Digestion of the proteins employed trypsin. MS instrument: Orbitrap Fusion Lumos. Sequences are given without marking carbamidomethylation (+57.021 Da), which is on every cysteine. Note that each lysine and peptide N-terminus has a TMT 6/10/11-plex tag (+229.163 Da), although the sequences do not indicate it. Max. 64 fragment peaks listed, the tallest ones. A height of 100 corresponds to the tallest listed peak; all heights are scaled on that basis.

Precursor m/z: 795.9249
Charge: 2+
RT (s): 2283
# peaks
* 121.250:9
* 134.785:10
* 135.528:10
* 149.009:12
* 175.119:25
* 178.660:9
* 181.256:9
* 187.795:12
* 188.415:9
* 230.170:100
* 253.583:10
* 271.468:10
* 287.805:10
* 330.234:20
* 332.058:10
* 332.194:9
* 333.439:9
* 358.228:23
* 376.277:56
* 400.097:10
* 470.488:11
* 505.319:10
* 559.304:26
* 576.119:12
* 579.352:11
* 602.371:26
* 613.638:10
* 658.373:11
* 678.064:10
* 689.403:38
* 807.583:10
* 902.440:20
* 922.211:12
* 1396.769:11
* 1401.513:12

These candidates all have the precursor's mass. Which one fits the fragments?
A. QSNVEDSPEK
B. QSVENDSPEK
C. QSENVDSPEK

A - QSNVEDSPEK. Matched b and y ions: 8 for A, 6 for B and 6 for C.

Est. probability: 99%
Explained peaks: 376.28 = y1, 505.32 = y2, 602.37 = y3, 689.40 = y4, 358.23 = b1, 559.30 = b3, 658.37 = b4, 902.44 = b6, 330.23 = a1, 230.17 = whole tag